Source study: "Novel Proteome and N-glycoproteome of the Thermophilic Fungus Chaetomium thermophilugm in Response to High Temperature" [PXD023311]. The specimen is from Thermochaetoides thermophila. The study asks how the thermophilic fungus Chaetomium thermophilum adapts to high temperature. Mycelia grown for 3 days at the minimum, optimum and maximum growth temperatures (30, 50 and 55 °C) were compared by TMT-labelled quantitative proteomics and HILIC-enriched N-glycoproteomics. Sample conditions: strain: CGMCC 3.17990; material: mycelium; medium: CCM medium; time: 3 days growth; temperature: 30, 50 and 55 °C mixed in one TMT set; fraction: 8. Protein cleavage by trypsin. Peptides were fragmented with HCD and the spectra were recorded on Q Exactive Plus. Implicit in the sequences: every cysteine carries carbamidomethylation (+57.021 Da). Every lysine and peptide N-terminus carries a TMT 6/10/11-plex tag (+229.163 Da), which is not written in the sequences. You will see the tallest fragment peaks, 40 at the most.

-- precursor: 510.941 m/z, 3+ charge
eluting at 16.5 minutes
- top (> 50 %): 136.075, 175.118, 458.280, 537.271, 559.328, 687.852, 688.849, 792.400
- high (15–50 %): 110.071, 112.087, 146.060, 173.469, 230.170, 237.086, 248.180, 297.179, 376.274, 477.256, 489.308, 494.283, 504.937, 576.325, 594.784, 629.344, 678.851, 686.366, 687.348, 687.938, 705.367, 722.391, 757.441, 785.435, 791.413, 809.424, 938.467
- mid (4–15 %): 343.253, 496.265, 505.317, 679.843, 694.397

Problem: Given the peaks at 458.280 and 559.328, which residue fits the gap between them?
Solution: The difference is 101.048, which corresponds to threonine (T), residue mass 101.048.

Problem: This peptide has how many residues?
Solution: It contains 10 residues.

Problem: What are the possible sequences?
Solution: LDTYSEVYRR (confidence 0.99)

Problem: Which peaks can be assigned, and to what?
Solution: immonium R-NH3 at 112.087; immonium Y at 136.075; y1+ at 175.118; whole tag at 230.170; y4++ at 297.179; b1+ at 343.253; b2+ at 458.280; y3-NH3+ at 477.256; y3+ at 494.283; parent-H2O+++ at 504.937; y8++ at 537.271; b3+ at 559.328; y4-NH3+ at 576.325; y9++ at 594.784; b9++ at 678.851; a4+ at 694.397; y5-NH3+ at 705.367; b4+ at 722.391; b5-H2O+ at 791.413; y6-NH3+ at 792.400; b5+ at 809.424; b6+ at 938.467

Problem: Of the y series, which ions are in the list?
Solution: y1, y3, y4, y8 and y9.

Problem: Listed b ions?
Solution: b1, b2, b3, b4, b5, b6 and b9.

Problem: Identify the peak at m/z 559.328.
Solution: m/z 559.328 is identified as b3+, representing the first 3 residues (LDT), charge 1+.

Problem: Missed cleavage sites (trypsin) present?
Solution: The enzyme failed to cut after R9, giving a count of 1.